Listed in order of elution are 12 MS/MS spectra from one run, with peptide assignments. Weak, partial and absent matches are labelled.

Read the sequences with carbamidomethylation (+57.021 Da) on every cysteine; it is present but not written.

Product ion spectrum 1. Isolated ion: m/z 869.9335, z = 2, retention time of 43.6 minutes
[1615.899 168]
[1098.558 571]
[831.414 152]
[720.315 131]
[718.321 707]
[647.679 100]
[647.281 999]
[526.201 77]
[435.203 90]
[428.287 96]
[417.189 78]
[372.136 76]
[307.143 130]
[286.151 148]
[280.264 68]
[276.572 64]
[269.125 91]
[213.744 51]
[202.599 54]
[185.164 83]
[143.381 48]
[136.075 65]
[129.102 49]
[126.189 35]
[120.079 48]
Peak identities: 307.14 is y2 +CK, 435.20 is y3 +Q, 647.28 is y5 +PD, 718.32 is y6 +A, 831.41 is y7 +I, 1098.56 is y10 +PGL, 129.10 is y1-H2O, 417.19 is y3-H2O, 185.16 is a2, 269.13 is int GPN, 372.14 is int PNC
Best candidate: LVGPNCPGLIAPDQCK, probability 90%
Intensity explained: 72%
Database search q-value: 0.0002
Taxon: Candida albicans
Neutral mass: 1737.852 Da

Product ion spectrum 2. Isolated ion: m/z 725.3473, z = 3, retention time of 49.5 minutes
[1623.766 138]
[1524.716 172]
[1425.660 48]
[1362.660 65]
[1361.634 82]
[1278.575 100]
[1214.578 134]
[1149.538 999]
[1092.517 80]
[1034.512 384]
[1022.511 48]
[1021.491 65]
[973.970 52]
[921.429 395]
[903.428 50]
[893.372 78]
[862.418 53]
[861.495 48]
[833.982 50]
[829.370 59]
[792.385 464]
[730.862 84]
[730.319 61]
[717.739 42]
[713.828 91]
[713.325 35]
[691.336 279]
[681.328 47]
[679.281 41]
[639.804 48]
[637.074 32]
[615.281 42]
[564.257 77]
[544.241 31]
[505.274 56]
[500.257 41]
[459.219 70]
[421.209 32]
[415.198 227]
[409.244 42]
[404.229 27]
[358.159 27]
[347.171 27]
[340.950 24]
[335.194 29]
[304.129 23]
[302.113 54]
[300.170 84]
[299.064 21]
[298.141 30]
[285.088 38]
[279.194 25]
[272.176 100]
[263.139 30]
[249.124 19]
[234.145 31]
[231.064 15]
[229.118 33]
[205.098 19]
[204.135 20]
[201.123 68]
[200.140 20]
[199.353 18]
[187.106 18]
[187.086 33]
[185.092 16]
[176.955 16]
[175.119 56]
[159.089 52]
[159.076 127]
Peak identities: 175.12 is y1 +R, 564.26 is y4 +M[Oxidation]NQ, 679.28 is y5 +D, 893.37 is y7 +VD, 1021.49 is y8 +K, 1092.52 is y9 +A, 1278.58 is y11 +GE, 1425.66 is y12 +F, 713.33 is y12²⁺, 1524.72 is y13 +V, 1623.77 is y14 +V, 159.08 is b2 +SA, 500.26 is y4-CH4SO, 615.28 is y5-CH4SO, 1214.58 is y11-CH4SO, 681.33 is y12-CH4SO²⁺
Best candidate: SAAGTYVVFGEAKVDDM[Oxidation]NQR, probability 99%
Intensity explained: 21%
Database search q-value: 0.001
Taxon: Candida albicans
Neutral mass: 2173.020 Da
Likely co-fragmented peptide: LWDLETGETTQR (2+), giving 300.17 is b2, 404.23 is y3, 415.20 is b3, 505.27 is y4, 691.34 is y6, 792.39 is y7, 921.43 is y8, 1034.51 is y9, 1149.54 is y10

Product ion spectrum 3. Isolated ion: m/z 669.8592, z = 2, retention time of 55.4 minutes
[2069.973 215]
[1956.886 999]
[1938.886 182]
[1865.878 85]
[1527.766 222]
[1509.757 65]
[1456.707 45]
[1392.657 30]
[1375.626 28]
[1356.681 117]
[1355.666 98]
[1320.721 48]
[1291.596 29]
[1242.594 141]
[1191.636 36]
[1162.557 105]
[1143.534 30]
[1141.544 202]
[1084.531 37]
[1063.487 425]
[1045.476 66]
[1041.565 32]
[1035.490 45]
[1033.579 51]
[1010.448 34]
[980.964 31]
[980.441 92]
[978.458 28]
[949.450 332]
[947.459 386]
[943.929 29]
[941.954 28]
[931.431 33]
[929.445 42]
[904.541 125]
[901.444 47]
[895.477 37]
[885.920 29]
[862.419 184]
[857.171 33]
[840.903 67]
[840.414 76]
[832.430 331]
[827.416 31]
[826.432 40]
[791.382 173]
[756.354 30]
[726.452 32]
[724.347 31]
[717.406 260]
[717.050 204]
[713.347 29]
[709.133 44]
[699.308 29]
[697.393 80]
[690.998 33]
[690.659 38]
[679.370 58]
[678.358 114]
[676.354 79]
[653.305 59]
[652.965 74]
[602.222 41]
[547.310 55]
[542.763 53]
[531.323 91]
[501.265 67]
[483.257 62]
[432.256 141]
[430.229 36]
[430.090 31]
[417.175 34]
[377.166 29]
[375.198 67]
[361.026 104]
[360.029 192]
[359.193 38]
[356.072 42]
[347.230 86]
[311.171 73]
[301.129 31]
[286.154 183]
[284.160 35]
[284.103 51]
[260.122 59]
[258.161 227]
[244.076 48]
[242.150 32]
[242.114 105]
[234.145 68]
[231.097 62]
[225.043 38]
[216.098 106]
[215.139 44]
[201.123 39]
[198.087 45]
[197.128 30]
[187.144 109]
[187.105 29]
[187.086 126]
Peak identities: 234.15 is y2 +SK, 347.23 is y3 +I, 678.36 is y6 +TET, 904.54 is y8 +II, 1033.58 is y9 +E, 1191.64 is y11 +GT, 187.09 is b2-H2O, 417.18 is b4-H2O
Best candidate: FGTEIITETISK, probability 90%
Intensity explained: 7%
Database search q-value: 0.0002
Taxon: Candida albicans
Neutral mass: 1337.704 Da
Likely co-fragmented peptide: TSAVAALTEVNSADEAELSK (3+), giving 260.12 is b3, 359.19 is b4, 430.23 is b5, 501.27 is b6, 547.31 is y5, 676.35 is y6, 791.38 is y7, 862.42 is y8, 949.45 is y9, 1063.49 is y10, 1162.56 is y11, 1291.60 is y12, 1392.66 is y13

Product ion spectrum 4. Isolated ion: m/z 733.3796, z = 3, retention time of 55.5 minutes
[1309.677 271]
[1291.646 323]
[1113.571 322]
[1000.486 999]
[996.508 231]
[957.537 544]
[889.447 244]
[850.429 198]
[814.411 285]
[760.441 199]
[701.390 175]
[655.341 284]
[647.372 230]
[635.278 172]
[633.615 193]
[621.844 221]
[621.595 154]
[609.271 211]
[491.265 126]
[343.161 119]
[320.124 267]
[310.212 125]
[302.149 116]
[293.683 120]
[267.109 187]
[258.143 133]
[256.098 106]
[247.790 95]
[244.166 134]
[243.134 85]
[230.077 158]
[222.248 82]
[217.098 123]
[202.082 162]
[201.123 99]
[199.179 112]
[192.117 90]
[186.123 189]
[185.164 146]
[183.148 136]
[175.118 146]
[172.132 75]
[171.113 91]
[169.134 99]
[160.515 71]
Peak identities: 175.12 is y1 +R, 814.41 is y7, 1000.49 is y9 +AD, 1113.57 is y10 +L, 1309.68 is y12 +PV, 655.34 is y12²⁺, 230.08 is b3 +DGG, 343.16 is b4 +I, 889.45 is b9, 202.08 is a3, 310.21 is int PVL
Best candidate: DGGIGKVDFPVLADTNHSLSR, probability 90%
Intensity explained: 36%
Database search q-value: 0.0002
Taxon: Candida albicans
Neutral mass: 2197.117 Da

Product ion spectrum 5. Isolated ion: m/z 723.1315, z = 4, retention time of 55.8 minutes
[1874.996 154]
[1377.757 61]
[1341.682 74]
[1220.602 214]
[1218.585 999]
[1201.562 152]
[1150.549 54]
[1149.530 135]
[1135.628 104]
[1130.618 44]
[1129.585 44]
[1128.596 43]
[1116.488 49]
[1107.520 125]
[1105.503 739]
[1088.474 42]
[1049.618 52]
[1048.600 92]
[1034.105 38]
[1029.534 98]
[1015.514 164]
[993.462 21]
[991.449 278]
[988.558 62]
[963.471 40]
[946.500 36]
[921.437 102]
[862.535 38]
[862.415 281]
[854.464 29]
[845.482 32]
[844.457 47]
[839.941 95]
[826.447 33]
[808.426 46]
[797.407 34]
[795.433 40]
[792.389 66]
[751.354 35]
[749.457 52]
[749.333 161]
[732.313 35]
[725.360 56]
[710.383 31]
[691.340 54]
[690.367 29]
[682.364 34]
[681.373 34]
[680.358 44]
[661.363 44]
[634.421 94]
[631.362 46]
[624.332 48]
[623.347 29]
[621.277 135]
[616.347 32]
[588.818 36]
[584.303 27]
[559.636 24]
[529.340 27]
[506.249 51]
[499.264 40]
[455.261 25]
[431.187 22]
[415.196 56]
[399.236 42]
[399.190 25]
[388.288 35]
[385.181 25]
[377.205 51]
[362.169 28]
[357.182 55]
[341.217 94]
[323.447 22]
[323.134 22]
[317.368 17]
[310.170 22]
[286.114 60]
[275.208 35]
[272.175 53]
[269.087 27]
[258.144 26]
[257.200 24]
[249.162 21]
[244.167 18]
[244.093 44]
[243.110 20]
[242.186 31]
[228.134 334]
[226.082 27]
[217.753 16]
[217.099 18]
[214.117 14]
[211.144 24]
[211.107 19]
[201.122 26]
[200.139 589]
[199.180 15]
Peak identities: 275.21 is y2 +KK, 388.29 is y3 +I, 634.42 is y5 +FV, 749.46 is y6 +D, 862.54 is y7 +I, 1048.60 is y9 +GE, 1135.63 is y10 +S, 1377.76 is y12 +NQ, 839.94 is y15²⁺ +SDV, 1875.00 is y17 +PV, 286.11 is b3 +GNN, 385.18 is b4 +V, 1015.51 is b9, 623.35 is y11-H2O²⁺, 680.36 is y12-H2O²⁺, 269.09 is b3-NH3, 499.26 is b9-H2O²⁺
Best candidate: GNNVIRPYTPVSDVNQSGEIDFVIKK, probability 90%
Intensity explained: 14%
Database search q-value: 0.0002
Taxon: Candida albicans
Neutral mass: 2888.497 Da
Likely co-fragmented peptide: NILNELQDETEK (2+), giving 228.13 is b2, 341.22 is b3, 377.21 is y3, 455.26 is b4, 584.30 is b5, 749.33 is y6, 862.42 is y7, 991.45 is y8, 1105.50 is y9, 1218.59 is y10

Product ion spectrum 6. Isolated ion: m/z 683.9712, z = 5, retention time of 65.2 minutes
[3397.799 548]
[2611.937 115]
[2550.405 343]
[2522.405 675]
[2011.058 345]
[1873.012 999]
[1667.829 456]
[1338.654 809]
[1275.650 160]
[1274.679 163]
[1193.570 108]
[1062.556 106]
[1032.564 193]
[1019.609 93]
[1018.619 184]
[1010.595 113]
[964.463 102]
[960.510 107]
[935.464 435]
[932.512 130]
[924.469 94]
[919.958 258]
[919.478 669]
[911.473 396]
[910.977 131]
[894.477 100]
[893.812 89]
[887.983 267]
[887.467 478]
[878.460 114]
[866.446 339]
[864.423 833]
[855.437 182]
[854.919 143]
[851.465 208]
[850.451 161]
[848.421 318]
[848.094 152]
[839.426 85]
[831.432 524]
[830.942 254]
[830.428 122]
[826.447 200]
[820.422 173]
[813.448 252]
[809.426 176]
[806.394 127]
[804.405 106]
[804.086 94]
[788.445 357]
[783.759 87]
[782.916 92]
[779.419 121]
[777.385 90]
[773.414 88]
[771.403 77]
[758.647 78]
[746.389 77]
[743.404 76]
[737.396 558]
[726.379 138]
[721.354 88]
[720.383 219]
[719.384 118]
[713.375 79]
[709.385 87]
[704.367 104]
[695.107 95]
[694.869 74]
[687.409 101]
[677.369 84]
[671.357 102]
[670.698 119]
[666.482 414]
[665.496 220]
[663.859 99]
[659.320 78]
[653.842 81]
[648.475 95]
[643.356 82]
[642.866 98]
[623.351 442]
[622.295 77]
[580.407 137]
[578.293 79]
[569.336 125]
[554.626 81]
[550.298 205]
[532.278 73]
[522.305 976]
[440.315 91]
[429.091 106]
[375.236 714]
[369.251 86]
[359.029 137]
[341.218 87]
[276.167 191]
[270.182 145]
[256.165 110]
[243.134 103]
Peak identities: 276.17 is y2 +TR, 375.24 is y3 +V, 522.31 is y4 +F, 623.35 is y5 +T, 737.40 is y6 +N, 866.45 is y7 +E, 256.17 is b3 +VGV, 369.25 is b4 +I, 1018.62 is b9, 642.87 is b11²⁺ +HE, 773.41 is b14²⁺ +GGF, 830.94 is b15²⁺ +D, 887.47 is b16²⁺ +L, 1873.01 is b17 +V, 670.70 is b18³⁺ +H, 2550.41 is b23, 893.81 is b24³⁺ +E, 719.38 is y6-H2O, 848.42 is y7-H2O, 1032.56 is y9-H2O, 813.45 is y14-NH3²⁺, 569.34 is b10-H2O²⁺, 878.46 is b16-H2O²⁺, 2522.41 is a23, 270.18 is int GVI
Best candidate: VGVIVHREKHEGGFDLVHIKDALENTFVTR, probability 99%
Intensity explained: 37%
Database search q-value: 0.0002
Neutral mass: 3414.820 Da

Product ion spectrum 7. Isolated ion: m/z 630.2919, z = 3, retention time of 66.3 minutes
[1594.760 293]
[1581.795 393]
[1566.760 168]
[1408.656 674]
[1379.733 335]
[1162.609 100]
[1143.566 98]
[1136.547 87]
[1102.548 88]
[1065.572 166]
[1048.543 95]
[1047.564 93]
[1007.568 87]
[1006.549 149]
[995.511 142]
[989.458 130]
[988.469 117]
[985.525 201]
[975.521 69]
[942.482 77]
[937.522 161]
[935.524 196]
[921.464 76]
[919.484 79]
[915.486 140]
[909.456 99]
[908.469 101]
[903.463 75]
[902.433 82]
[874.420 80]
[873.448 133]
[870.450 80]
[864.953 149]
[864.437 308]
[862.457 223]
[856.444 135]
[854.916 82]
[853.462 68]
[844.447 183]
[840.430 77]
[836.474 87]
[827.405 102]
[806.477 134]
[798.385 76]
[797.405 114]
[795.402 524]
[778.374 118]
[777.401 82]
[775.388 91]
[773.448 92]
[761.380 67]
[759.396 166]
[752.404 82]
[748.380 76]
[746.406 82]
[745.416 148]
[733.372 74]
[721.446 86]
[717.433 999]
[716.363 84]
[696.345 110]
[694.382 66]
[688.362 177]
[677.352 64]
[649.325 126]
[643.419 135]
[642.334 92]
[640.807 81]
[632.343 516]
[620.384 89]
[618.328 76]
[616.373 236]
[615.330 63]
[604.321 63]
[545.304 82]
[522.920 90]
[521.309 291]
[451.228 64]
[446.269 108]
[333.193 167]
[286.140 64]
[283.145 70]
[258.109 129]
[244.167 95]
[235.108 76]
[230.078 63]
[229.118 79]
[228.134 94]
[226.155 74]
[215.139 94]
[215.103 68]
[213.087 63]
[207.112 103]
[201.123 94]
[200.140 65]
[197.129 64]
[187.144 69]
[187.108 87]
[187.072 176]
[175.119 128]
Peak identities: 446.27 is y4, 616.37 is y6 +GI, 745.42 is y7 +E, 908.47 is y8 +Y, 995.51 is y9 +S, 187.07 is b2 +AD, 286.14 is b3 +V
Best candidate: ADVDVSCFSYEGIDAIK, probability 90%
Intensity explained: 7%
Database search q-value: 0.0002
Taxon: Candida albicans
Neutral mass: 1887.854 Da

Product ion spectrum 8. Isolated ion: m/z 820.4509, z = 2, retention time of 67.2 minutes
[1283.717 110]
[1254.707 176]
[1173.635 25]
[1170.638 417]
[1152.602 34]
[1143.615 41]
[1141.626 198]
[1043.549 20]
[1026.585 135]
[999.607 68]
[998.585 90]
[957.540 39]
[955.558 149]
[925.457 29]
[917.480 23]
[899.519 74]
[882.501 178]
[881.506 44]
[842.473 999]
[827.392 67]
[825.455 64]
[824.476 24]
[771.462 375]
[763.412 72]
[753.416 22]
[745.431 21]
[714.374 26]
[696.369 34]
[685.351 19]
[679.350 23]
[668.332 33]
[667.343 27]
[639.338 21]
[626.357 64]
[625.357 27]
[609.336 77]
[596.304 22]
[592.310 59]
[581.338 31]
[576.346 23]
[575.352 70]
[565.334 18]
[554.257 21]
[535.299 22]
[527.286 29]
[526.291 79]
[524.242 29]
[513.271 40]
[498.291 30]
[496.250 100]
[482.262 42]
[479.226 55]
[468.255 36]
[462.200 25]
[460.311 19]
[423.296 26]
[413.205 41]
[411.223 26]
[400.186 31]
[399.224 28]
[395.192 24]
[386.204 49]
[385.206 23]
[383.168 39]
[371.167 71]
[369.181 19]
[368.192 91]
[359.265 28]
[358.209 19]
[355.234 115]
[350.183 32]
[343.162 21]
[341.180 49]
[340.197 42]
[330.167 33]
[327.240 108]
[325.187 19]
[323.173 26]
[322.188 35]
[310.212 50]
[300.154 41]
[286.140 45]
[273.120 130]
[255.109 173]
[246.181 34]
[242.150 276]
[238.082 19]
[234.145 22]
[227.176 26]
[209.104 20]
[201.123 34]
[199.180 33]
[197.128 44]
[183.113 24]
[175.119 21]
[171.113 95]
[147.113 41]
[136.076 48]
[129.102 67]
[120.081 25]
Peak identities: 147.11 is y1 +K, 234.15 is y2 +S, 460.31 is y4 +LL, 745.43 is y7 +GNN, 842.47 is y8 +P, 955.56 is y9 +L, 1026.59 is y10 +A, 1141.63 is y11 +D, 1254.71 is y12 +I, 273.12 is b3 +ANS, 386.20 is b4 +I, 685.35 is b7 +IDA, 129.10 is y1-H2O, 825.46 is y8-NH3, 255.11 is b3-H2O, 368.19 is b4-H2O, 369.18 is b4-NH3, 482.26 is b5-NH3, 596.30 is b6-H2O, 667.34 is b7-H2O, 668.33 is b7-NH3, 358.21 is a4, 300.15 is int IDA, 383.17 is int PGNN, 496.25 is int PGNNL, 609.34 is int PGNNLL
Best candidate: ANSIIDALPGNNLLSK, probability 99%
Intensity explained: 40%
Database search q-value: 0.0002
Taxon: Candida albicans
Neutral mass: 1638.887 Da

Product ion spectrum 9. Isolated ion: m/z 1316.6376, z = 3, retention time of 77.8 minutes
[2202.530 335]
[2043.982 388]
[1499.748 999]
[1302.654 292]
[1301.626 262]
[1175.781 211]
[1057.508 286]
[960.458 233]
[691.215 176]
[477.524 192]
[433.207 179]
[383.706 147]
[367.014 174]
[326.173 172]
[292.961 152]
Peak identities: 433.21 is y3 +EER, 960.46 is y8, 1057.51 is y9 +P, 1301.63 is y11 +PF, 1499.75 is y13 +PT, 2043.98 is y19
Best candidate: VTPIDGSEAQEVEADHIIVATGSEPTPFPGIEIDEER, probability 60%; or another sequence or form, probability 40%
Neutral mass: 3946.891 Da

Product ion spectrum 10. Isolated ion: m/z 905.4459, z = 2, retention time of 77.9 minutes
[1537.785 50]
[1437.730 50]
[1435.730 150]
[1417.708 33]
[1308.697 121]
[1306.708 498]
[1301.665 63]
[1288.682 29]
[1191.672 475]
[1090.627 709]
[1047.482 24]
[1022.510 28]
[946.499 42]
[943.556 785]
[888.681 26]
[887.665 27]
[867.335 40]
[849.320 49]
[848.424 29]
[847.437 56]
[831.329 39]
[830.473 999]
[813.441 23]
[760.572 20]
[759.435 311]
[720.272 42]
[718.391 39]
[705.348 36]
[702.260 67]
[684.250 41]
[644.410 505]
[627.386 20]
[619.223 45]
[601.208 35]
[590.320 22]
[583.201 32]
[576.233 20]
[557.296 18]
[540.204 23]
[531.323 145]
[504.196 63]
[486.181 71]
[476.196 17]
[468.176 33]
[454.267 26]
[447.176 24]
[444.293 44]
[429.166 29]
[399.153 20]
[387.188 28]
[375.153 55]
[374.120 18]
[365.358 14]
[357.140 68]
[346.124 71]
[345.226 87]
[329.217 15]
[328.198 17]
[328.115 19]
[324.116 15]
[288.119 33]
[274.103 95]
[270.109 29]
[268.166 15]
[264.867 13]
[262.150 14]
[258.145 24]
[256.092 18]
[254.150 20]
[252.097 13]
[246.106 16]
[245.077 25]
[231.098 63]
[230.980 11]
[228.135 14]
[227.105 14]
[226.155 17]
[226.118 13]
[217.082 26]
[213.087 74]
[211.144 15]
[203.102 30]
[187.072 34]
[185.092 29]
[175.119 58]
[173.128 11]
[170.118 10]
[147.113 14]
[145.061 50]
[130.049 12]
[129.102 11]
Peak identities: 175.12 is y1 +R, 345.23 is y3 +GL, 444.29 is y4 +V, 531.32 is y5 +S, 644.41 is y6 +L, 759.44 is y7 +D, 830.47 is y8 +A, 943.56 is y9 +I, 1090.63 is y10 +F, 1191.67 is y11 +T, 1306.71 is y12 +D, 1435.73 is y13 +E, 145.06 is b2 +SG, 274.10 is b3 +E, 375.15 is b4 +T, 504.20 is b5 +E, 619.22 is b6 +D, 720.27 is b7 +T, 867.34 is b8 +F, 328.20 is y3-NH3, 627.39 is y6-NH3, 813.44 is y8-NH3, 1288.68 is y12-H2O, 256.09 is b3-H2O, 357.14 is b4-H2O, 486.18 is b5-H2O, 601.21 is b6-H2O, 702.26 is b7-H2O, 849.32 is b8-H2O, 246.11 is a3, 476.20 is a5, 187.07 is int GE, 203.10 is int ET-CO, 213.09 is int ET-H2O, 217.08 is int DT, 231.10 is int ET, 245.08 is int ED, 270.11 is int GET-H2O, 288.12 is int GET, 328.12 is int TED-H2O, 346.12 is int TED, 387.19 is int ADLS, 447.18 is int TEDT
Best candidate: SGETEDTFIADLSVGLR, probability 99%
Intensity explained: 83%
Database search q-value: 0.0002
Taxon: Candida albicans
Neutral mass: 1808.877 Da

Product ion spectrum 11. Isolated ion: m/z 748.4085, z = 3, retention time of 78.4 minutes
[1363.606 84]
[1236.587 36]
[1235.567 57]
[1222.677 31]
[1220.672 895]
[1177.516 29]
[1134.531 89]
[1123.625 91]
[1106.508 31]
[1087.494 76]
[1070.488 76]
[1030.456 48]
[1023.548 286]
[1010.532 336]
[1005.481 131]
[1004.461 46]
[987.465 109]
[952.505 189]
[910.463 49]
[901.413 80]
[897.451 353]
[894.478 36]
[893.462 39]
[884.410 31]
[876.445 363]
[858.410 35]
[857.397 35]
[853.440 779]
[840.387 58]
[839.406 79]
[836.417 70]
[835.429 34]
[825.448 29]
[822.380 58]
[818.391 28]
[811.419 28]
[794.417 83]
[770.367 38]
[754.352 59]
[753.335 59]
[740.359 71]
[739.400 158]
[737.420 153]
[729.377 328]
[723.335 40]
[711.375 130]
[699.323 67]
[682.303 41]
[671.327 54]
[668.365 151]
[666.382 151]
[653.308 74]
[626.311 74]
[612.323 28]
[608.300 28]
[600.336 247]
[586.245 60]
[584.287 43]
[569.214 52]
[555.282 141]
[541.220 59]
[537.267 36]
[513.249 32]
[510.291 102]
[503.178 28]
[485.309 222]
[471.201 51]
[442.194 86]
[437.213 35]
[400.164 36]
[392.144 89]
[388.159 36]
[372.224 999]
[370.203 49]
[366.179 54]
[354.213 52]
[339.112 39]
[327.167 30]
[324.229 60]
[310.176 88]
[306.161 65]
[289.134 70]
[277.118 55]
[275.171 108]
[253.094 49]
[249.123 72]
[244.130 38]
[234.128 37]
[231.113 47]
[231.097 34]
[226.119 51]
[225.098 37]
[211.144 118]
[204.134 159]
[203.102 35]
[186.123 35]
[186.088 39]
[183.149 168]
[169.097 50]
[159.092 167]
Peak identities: 310.18 is y2 +YK, 510.29 is y4 +TV, 666.38 is y6 +GV, 737.42 is y7 +A, 897.45 is y8 +C, 1010.53 is y9 +L, 1123.63 is y10 +I, 1220.67 is y11 +P, 211.14 is b2 +IP, 555.28 is b6, 668.37 is b7 +L, 739.40 is b8 +A, 853.44 is b9 +N, 952.51 is b10 +V, 1023.55 is b11 +A, 537.27 is b6-H2O, 835.43 is b9-H2O, 836.42 is b9-NH3, 183.15 is a2, 825.45 is a9, 226.12 is int PAG, 324.23 is int PIL, 327.17 is int PAGT, 442.19 is int PAGTD
Best candidate: IPAGTDLANVAPILCAGVTVYK, probability 99%
Intensity explained: 42%
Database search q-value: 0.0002
Neutral mass: 2242.204 Da

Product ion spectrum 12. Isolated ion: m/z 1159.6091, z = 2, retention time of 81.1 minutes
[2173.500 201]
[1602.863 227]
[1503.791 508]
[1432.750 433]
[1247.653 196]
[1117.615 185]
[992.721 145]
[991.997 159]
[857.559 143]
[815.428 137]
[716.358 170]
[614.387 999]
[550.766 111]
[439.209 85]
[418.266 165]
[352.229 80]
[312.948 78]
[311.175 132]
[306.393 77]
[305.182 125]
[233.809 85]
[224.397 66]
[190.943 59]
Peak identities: 305.18 is y3 +SAK, 418.27 is y4 +L, 614.39 is y6 +PV, 1117.62 is y11, 1432.75 is y14 +SVE, 1503.79 is y15 +A, 1602.86 is y16 +V, 716.36 is b6, 815.43 is b7 +V
Best candidate: [Gln->pyro-Glu]-QKLEAYVASVESTVTDPVLSAK, probability 90%
Intensity explained: 65%
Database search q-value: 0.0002
Taxon: Candida albicans
Neutral mass: 2317.204 Da

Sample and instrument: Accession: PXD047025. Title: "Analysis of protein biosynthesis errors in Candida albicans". Taxon: Candida albicans. Experimental condition: strain: T0; genotype: wild type; material: cells; medium: YPD; time: exponential phase (OD 1.0-1.5). The peptides come from proteins digested with trypsin. The mass spectrometer used for acquisition was Q Exactive.